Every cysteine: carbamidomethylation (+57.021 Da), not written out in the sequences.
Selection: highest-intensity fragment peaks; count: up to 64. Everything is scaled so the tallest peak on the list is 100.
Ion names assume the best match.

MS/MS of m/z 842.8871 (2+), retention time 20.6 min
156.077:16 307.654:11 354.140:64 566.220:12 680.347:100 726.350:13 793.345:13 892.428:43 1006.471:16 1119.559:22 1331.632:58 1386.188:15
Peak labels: {"680.347": "y(6)", "892.428": "y(8) +PD", "1006.471": "y(9) +N", "1119.559": "y(10) +L", "1331.632": "y(12) +PD", "354.140": "b(3) +TDH", "566.220": "b(5) +PD", "793.345": "b(7) +LN"}
Top hit: TDHPDLNPDPAAHER
Probability correct: 90%
Alternative assignments: -
Molecular formula: C70H105N23O26; Calculated monoisotopic mass: 1683.7601 Da; Precursor mass error: -0.3 ppm; Matched intensity: 85%; Bonds covered: 5 of 14; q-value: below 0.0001; Source protein: Chaperone DnaJ domain protein (Pden_0507, A1AZC5); Protein's organism: Paracoccus denitrificans; Neutral mass: 1683.760 Da; Order taken from the database: T1-H3, P4-D5, P8-D9, P10-R15

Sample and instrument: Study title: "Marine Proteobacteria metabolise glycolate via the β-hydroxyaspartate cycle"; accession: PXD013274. The sample material stems from Paracoccus denitrificans PD1222. Digestion enzyme: trypsin. Acquisition was done on Q Exactive.